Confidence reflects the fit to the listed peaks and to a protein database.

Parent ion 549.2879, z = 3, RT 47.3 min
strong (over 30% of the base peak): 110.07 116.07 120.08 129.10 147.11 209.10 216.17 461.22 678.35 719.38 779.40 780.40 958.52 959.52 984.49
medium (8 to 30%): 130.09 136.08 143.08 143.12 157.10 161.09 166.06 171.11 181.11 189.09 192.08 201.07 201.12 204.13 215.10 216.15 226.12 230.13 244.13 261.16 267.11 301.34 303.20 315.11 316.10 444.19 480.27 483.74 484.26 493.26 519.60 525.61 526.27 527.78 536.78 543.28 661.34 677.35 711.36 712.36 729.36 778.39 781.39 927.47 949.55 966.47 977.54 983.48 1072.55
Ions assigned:
120.08 → F immonium
209.10 → b(2)
129.10 → y(1)-H2O
461.22 → y(4)
110.07 → H immonium
719.38 → y(13) 2+
147.11 → y(1)
779.40 → y(14)-NH3 2+
527.78 → b(10)-H2O 2+
130.09 → y(1)-NH3
161.09 → internal-TS-CO
181.11 → a(2)
525.61 → y(14) 3+
189.09 → internal-TS
261.16 → y(2)
484.26 → b(9)-H2O 2+
543.28 → precursor-H2O 3+
201.12 → internal-SL
536.78 → b(10) 2+
201.07 → internal-PC
444.19 → y(4)-NH3
244.13 → y(2)-NH3
315.11 → internal-PCN
1072.55 → b(10)
493.26 → b(9) 2+
Top hit: AHTSRFITASLPCNK
Confidence: 90%
Mods: none | Precursor error: +0.8 ppm | Bonds covered: 7 of 14 | Protein match: Receptor-type tyrosine-protein phosphatase S (Ptprs, B0V2N1) | Protein positions: 1651-1665

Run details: The origin of the sample is Mus musculus. The sample: strain: C57BL/10J; extract: SDS lysate, MED FASP LysC and trypsin digest. Peptides were generated by digestion with trypsin. The peptide ions were fragmented by HCD; the mass spectrometer was Q Exactive HF.